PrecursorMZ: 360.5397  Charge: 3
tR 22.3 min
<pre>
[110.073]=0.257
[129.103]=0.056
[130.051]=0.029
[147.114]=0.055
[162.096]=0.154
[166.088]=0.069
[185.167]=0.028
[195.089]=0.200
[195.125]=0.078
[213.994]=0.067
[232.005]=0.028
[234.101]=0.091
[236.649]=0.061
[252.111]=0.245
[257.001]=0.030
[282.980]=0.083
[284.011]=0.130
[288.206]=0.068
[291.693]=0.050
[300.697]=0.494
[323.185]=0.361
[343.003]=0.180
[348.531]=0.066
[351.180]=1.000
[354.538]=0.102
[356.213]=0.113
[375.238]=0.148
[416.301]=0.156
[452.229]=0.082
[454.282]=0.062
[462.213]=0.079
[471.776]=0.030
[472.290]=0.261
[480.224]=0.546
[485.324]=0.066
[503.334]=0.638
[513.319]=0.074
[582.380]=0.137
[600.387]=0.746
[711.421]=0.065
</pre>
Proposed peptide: HGGVEPSLRK - 0.99
Calculated monoisotopic mass: 1078.5883 Da
Share of listed intensity explained: 78%
Backbone bonds with an ion: 8 of 9
From protein: TBC1 domain family member 25 (TBC1D25, Q3MII6)
Protein positions: 226-235
Taxon: Homo sapiens
Identified fragments:
147.114,y1
416.301,y3
503.334,y4
600.387,y5
300.697,y5^2+
471.776,y9^2+
195.089,b2
252.111,b3
351.180,b4
480.224,b5
129.103,y1-H2O
485.324,y4-H2O
582.380,y5-H2O
291.693,y5-H2O^2+
711.421,y6-H2O
356.213,y6-H2O^2+
234.101,b3-H2O
462.213,b5-H2O
323.185,a4
452.229,a5
354.538,prec-H2O^3+
454.282,int PSLR
110.073,imm. H

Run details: In terms of species, the sample is from Homo sapiens. For these spectra the fragmentation method was HCD.